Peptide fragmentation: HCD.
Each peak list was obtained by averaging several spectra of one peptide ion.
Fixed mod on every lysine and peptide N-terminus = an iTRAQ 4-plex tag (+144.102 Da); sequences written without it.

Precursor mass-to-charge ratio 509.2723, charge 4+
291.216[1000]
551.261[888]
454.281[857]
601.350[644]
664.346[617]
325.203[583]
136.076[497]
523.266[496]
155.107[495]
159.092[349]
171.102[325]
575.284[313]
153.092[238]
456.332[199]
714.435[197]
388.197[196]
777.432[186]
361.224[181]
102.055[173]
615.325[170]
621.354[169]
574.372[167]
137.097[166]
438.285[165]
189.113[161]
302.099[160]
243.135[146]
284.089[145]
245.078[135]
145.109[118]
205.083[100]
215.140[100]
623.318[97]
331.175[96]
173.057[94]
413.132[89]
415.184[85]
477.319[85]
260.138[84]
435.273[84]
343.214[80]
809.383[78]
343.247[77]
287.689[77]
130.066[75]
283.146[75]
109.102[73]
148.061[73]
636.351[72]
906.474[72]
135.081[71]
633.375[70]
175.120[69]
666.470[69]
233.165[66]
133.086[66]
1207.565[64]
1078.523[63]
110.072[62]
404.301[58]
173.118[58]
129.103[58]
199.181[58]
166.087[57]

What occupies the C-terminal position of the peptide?
Residue: lysine (K).

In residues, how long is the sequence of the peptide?
It has 15 residues.

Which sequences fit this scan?
ADGYIIEGDELLFYK, 99%

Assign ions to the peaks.
102.055: imm. E, 136.076: imm. Y, 145.109: intact tag, 173.057: internal-DG, 215.140: internal-IE-CO, 243.135: internal-IE, 245.078: internal-DE, 284.089: internal-EGD-H2O, 291.216: y1, 302.099: internal-EGD, 331.175: b2, 388.197: b3, 415.184: internal-IEGD, 454.281: y2, 523.266: a4, 551.261: b4, 601.350: y3, 636.351: a5, 664.346: b5, 714.435: y4, 777.432: b6, 906.474: b7, 1078.523: b9, 1207.565: b10

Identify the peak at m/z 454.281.
The peak at m/z 454.281 comes from y2, that is, the last 2 residues (YK), charge 1+.

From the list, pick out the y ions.
y1, y2, y3 and y4.

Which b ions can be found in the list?
b2, b3, b4, b5, b6, b7, b9 and b10.